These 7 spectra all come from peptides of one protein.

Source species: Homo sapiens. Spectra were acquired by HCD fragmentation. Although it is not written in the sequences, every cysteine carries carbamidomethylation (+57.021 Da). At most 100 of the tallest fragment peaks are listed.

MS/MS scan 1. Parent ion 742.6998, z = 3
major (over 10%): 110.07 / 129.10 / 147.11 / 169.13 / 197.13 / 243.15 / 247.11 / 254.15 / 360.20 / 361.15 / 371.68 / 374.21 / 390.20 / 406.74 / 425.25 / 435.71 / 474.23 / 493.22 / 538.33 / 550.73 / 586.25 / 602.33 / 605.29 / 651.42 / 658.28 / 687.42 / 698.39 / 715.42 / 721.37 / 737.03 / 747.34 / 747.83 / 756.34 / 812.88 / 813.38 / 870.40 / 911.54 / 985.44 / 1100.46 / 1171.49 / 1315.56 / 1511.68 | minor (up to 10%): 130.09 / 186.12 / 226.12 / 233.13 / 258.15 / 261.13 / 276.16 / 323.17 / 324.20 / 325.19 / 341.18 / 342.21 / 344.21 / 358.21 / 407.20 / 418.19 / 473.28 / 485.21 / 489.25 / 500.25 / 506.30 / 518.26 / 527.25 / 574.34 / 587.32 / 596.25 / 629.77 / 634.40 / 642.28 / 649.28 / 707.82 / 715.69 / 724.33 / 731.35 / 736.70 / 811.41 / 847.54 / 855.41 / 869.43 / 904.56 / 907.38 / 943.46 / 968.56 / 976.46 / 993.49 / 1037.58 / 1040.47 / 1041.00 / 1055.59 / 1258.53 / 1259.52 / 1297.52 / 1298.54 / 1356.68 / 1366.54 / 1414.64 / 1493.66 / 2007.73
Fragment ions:
110.07 → imm. H
129.10 → y_1-H2O
130.09 → y_1-NH3
147.11 → y_1
169.13 → int. PV-CO
197.13 → int. PV
226.12 → b_2-NH3
233.13 → int. M(+15.99)L-CO
243.15 → b_2
247.11 → int. VM(+15.99)
254.15 → int. PVG
258.15 → y_2-H2O
261.13 → int. M(+15.99)L
276.16 → y_2
324.20 → b_3-H2O
325.19 → b_3-NH3
341.18 → int. PVGS
342.21 → b_3
358.21 → b_6²⁺
360.20 → int. VM(+15.99)L
361.15 → int. NVM(+15.99)
371.68 → y_6²⁺
374.21 → int. M(+15.99)LL
390.20 → y_3
406.74 → b_7²⁺
407.20 → y_7²⁺
425.25 → b_4-CH4SO
435.71 → y_8²⁺
473.28 → int. VM(+15.99)LL
489.25 → b_4
493.22 → y_9²⁺
500.25 → y_4-H2O
518.26 → y_4
527.25 → int. PVGSAD
538.33 → b_5-CH4SO
550.73 → y_10²⁺
586.25 → y_11²⁺
602.33 → b_5
605.29 → y_5
629.77 → y_12²⁺
649.28 → y_13-H2O²⁺
651.42 → b_6-CH4SO
658.28 → y_13²⁺
687.42 → a_6
698.39 → b_6-NH3
707.82 → y_14²⁺
715.42 → b_6
721.37 → p-CH4SO³⁺
724.33 → y_6-H2O
736.70 → p-H2O³⁺
737.03 → p-NH3³⁺
747.34 → y_15-H2O²⁺
747.83 → y_15-NH3²⁺
756.34 → y_15²⁺
811.41 → b_16²⁺
812.88 → y_16²⁺
813.38 → y_7
847.54 → b_8-CH4SO
869.43 → y_17²⁺
870.40 → y_8
904.56 → b_9-CH4SO
911.54 → b_8
968.56 → b_9
985.44 → y_9
1037.58 → b_10-H2O
1055.59 → b_10
1100.46 → y_10
1171.49 → y_11
1258.53 → y_12
1298.54 → y_13-NH3
1315.56 → y_13
1356.68 → b_13
1493.66 → y_15-H2O
1511.68 → y_15
Plausible peptides:
* KNVM(+15.99)LLPVGSADDGAHSQNEK: 0.99

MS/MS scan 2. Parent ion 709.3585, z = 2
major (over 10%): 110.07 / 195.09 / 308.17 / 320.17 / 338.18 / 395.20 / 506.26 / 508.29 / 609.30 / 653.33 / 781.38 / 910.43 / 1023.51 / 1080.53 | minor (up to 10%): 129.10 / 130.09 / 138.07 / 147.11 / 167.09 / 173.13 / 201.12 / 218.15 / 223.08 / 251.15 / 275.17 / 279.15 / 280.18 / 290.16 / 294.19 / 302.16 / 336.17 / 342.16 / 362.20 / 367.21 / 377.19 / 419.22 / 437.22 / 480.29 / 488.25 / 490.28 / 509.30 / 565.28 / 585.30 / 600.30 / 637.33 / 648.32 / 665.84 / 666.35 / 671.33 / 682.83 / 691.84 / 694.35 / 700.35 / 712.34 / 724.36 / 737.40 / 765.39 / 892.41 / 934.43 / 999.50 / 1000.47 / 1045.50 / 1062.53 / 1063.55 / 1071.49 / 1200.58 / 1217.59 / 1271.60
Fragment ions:
110.07 → imm. H
129.10 → y_1-H2O
130.09 → y_1-NH3
147.11 → y_1
167.09 → int. HG-CO
173.13 → a_2
195.09 → int. HG
201.12 → b_2
218.15 → y_2
251.15 → int. LH
275.17 → y_3
308.17 → int. LHG
320.17 → b_3-H2O
338.18 → b_3
362.20 → y_4
367.21 → a_4
377.19 → b_4-H2O
395.20 → b_4
419.22 → y_5
437.22 → int. HGIE
480.29 → a_5
488.25 → y_6-H2O
490.28 → b_5-H2O
506.26 → y_6
508.29 → b_5
600.30 → y_13-H2O²⁺
609.30 → y_13²⁺
637.33 → b_6
653.33 → y_7
665.84 → y_14²⁺
694.35 → b_7
700.35 → p-H2O²⁺
724.36 → y_8
737.40 → a_8
765.39 → b_8
781.38 → y_9
892.41 → y_10-H2O
910.43 → y_10
999.50 → b_10
1023.51 → y_11
1062.53 → y_12-H2O
1080.53 → y_12
1217.59 → y_13
1271.60 → b_14
Plausible peptides:
* SLHGIEGAFSGSGAK: 0.99

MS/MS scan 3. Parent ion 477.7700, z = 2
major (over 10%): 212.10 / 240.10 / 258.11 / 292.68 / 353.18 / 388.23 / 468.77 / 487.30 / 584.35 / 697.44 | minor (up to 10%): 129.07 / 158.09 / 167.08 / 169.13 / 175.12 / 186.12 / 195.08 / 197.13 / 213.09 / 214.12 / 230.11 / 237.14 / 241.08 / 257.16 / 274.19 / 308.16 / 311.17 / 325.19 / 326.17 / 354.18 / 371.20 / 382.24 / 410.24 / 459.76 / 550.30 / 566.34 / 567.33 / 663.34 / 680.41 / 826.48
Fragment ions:
158.09 → y_1-NH3
169.13 → int. PV-CO
175.12 → y_1
186.12 → int. VN-CO
197.13 → int. PV
214.12 → int. VN
230.11 → a_2
240.10 → b_2-H2O
241.08 → b_2-NH3
257.16 → y_2-NH3
258.11 → b_2
274.19 → y_2
292.68 → y_5²⁺
311.17 → int. PVN
353.18 → b_3-H2O
388.23 → y_3
410.24 → int. PVNV
468.77 → p-H2O²⁺
487.30 → y_4
567.33 → y_5-NH3
584.35 → y_5
663.34 → b_6-H2O
680.41 → y_6-NH3
697.44 → y_6
826.48 → y_7
Plausible peptides:
* QEIPVNVR: 0.90

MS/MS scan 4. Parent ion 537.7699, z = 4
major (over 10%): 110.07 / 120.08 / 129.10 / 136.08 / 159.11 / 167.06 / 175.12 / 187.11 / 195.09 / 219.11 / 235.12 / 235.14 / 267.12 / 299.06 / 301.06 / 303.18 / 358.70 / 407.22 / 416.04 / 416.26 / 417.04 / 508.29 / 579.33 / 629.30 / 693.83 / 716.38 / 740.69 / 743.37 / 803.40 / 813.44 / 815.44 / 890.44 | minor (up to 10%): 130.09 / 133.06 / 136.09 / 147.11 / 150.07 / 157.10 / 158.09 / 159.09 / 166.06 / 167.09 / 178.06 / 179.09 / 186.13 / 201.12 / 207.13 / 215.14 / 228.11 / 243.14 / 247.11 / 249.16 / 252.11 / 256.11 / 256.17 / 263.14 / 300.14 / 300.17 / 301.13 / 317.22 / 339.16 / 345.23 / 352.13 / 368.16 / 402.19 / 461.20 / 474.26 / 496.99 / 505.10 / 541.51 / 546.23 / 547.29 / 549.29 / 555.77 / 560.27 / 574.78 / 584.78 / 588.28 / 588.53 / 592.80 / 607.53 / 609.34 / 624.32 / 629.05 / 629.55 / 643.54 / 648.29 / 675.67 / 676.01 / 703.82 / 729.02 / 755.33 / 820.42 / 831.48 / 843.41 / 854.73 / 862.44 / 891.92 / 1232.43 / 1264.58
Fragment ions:
110.07 → imm. H
120.08 → imm. F
136.08 → imm. Y
158.09 → y_1-NH3
159.09 → imm. W
159.11 → int. VS-CO
167.09 → a_2
175.12 → y_1
186.13 → int. GK
187.11 → int. VS
195.09 → b_2
207.13 → int. HP-CO
235.12 → int. HP
252.11 → b_3
301.13 → int. HY
303.18 → y_3
358.70 → y_6²⁺
407.22 → y_7²⁺
416.26 → y_4
579.33 → y_5
592.80 → y_10²⁺
693.83 → y_12²⁺
716.38 → y_6
743.37 → y_13²⁺
813.44 → y_7
Plausible peptides:
* HGGKPWVSDFSHPHYLAGR: 0.98

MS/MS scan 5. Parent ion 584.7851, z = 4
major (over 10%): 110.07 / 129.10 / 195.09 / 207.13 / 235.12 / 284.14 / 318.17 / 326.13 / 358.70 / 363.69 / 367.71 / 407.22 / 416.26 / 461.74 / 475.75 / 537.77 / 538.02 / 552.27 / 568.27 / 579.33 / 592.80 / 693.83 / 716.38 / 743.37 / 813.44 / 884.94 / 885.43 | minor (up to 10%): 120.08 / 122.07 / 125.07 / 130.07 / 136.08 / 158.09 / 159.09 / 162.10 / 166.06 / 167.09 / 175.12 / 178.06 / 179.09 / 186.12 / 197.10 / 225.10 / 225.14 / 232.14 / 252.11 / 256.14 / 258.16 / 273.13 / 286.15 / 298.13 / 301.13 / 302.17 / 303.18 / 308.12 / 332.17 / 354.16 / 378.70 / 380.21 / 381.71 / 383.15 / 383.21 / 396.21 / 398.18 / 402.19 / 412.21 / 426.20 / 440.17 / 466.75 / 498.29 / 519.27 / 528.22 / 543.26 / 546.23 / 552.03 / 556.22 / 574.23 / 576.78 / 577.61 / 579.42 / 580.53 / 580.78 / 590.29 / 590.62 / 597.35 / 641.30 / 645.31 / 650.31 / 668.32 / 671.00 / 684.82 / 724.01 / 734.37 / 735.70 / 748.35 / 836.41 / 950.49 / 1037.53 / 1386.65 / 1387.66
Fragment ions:
110.07 → imm. H
120.08 → imm. F
136.08 → imm. Y
158.09 → y_1-NH3
159.09 → imm. W
167.09 → int. GH-CO
175.12 → y_1
186.12 → int. GK
195.09 → int. GH
197.10 → int. SH-CO
207.13 → int. HP-CO
225.10 → int. SH
232.14 → y_2
235.12 → int. HP
252.11 → int. GHG
256.14 → int. PW-CO
273.13 → int. HY-CO
284.14 → int. PW
286.15 → y_3-NH3
298.13 → a_3
301.13 → int. HY
303.18 → y_3
308.12 → b_3-H2O
326.13 → b_3
358.70 → y_6²⁺
380.21 → int. HGGK
383.15 → b_4
383.21 → int. PWV
398.18 → int. PHY
407.22 → y_7²⁺
416.26 → y_4
426.20 → b_8²⁺
440.17 → b_5
519.27 → y_9²⁺
537.77 → y_19⁴⁺
538.02 → y_19⁴⁺ M+1
552.03 → y_20⁴⁺
552.27 → y_20⁴⁺ M+1
568.27 → b_6
579.33 → y_5
580.53 → p-NH3⁴⁺
580.78 → p-NH3⁴⁺ M+1
590.29 → y_15³⁺
590.62 → y_15³⁺ M+1
592.80 → y_10²⁺
641.30 → b_12-H2O²⁺
671.00 → y_18³⁺
693.83 → y_12²⁺
716.38 → y_6
734.37 → y_13-H2O²⁺
735.70 → y_20³⁺
743.37 → y_13²⁺
813.44 → y_7
836.41 → y_14²⁺
884.94 → y_15²⁺
885.43 → y_15²⁺ M+1
1037.53 → y_9
1386.65 → b_13
1387.66 → b_13 M+1
Plausible peptides:
* MGHGGKPWVSDFSHPHYLAGR: 0.99

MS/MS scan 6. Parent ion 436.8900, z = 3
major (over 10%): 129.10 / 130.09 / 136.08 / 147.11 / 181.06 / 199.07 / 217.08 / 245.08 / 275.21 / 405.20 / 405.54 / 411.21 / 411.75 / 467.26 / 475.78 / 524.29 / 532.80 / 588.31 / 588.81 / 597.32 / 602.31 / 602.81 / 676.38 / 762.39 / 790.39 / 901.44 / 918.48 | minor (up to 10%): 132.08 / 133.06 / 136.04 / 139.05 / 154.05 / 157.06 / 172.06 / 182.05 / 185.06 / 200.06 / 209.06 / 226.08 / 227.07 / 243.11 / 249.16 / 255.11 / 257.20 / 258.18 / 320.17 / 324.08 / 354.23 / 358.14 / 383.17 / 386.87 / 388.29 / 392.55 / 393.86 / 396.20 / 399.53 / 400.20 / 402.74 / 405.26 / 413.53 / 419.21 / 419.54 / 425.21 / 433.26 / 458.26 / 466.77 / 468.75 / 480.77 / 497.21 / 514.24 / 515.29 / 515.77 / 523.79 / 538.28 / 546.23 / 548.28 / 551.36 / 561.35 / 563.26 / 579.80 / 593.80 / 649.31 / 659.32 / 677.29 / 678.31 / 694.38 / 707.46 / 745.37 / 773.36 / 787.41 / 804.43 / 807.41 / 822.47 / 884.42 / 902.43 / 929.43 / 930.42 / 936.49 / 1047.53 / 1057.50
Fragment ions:
129.10 → y_1-H2O
130.09 → y_1-NH3
136.08 → imm. Y
147.11 → y_1
217.08 → a_2
227.07 → b_2-H2O
243.11 → int. NQ
245.08 → b_2
257.20 → y_2-H2O
258.18 → y_2-NH3
275.21 → y_2
320.17 → int. RY
354.23 → y_5²⁺
358.14 → int. NQD
388.29 → y_3
400.20 → int. QDR
402.74 → y_6-H2O²⁺
411.75 → y_6²⁺
433.26 → int. RYI
466.77 → y_7-H2O²⁺
467.26 → y_7-NH3²⁺
475.78 → y_7²⁺
514.24 → int. NQDR
523.79 → y_8-H2O²⁺
524.29 → y_8-NH3²⁺
532.80 → y_8²⁺
548.28 → int. DRYI
551.36 → y_4
561.35 → int. RYIK
563.26 → int. QDRY
588.31 → y_9-H2O²⁺
588.81 → y_9-NH3²⁺
597.32 → y_9²⁺
707.46 → y_5
Plausible peptides:
* DENQDRYIKK: 0.99

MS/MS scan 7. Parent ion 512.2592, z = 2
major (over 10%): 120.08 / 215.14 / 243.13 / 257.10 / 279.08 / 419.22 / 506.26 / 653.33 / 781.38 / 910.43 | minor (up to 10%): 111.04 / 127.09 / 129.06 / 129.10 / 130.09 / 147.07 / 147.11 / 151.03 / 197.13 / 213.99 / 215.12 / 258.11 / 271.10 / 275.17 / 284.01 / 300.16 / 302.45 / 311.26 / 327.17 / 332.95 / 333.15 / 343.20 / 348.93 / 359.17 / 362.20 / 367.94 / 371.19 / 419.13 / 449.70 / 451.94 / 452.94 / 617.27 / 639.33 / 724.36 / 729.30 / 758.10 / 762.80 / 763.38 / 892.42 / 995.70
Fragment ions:
120.08 → imm. F
129.10 → y_1-H2O
130.09 → y_1-NH3
147.11 → y_1
215.14 → a_2
243.13 → b_2
258.11 → int. EGA
275.17 → y_3
300.16 → b_3
327.17 → y_7²⁺
343.20 → a_4
362.20 → y_4
371.19 → b_4
419.22 → y_5
506.26 → y_6
653.33 → y_7
724.36 → y_8
763.38 → y_9-H2O
781.38 → y_9
892.42 → y_10-H2O
910.43 → y_10
Plausible peptides:
* IEGAFSGSGAK: 0.99

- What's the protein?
  Cytosolic non-specific dipeptidase (CNDP2, Q96KP4).

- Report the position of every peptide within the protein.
  DENQDRYIKK (12-21), QEIPVNVR (152-159), SLHGIEGAFSGSGAK (315-329), IEGAFSGSGAK (319-329), MGHGGKPWVSDFSHPHYLAGR (378-398), HGGKPWVSDFSHPHYLAGR (380-398), KNVMLLPVGSADDGAHSQNEK (430-450).

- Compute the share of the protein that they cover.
  75 of 475 residues, which is 16%.